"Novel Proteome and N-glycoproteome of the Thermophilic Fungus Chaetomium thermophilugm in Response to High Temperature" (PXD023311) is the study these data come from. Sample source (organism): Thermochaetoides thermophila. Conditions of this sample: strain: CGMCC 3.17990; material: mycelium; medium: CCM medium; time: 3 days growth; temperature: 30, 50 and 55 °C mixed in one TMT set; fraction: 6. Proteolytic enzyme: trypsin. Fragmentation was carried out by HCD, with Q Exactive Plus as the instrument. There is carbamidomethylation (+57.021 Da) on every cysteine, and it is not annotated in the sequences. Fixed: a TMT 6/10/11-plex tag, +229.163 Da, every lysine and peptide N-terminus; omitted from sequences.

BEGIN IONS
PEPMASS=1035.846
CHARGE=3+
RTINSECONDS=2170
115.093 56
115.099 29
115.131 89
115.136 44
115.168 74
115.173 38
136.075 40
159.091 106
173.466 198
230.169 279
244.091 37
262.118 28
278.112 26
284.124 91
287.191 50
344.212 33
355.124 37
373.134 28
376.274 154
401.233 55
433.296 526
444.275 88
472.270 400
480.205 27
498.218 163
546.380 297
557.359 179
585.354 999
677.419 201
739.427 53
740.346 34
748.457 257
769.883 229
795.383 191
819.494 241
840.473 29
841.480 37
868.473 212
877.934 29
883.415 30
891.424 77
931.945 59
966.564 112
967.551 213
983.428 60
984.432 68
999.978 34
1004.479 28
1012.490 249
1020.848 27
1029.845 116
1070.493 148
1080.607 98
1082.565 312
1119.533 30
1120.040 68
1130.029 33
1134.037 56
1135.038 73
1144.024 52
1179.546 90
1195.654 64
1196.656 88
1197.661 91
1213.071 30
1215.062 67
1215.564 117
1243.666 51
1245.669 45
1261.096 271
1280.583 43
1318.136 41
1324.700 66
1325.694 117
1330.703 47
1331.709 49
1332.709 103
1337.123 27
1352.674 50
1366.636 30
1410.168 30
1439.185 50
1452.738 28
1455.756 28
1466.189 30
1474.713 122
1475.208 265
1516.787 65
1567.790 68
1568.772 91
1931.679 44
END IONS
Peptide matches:
  GGGALPGEVDLEQDWSYNFAAMLGK with a sodium ion in place of a proton (+21.982 Da); the site is not settled, probability 90%
Organism: Chaetomium thermophilum
Measured neutral mass: 3104.516 Da
Ions assigned:
585.35: b5
433.30: y2
472.27: b4
1082.57: b10
546.38: y3
230.17: intact tag
1261.10: y20++
748.46: y5
1012.49: y15++
819.49: y6
868.47: b8
677.42: y4
557.36: a5
498.22: int(PGEVD)
376.27: y1
1029.85: p-H2O+++
966.56: y7
159.09: immonium W
1080.61: y8
284.12: int(PGE)
1197.66: b11 iso2
1196.66: b11 iso1
444.28: a4
891.42: y13++
1120.04: y17++ iso1
1324.70: b12
1516.79: y11
1195.65: b11
401.23: b3
739.43: b7
1243.67: y9
287.19: b1
1331.71: y10 iso1
1330.70: y10
136.08: immonium Y
344.21: b2
1119.53: y17++
1410.17: y24++
840.47: a8
262.12: int(NF)
1452.74: b13
278.11: int(YN)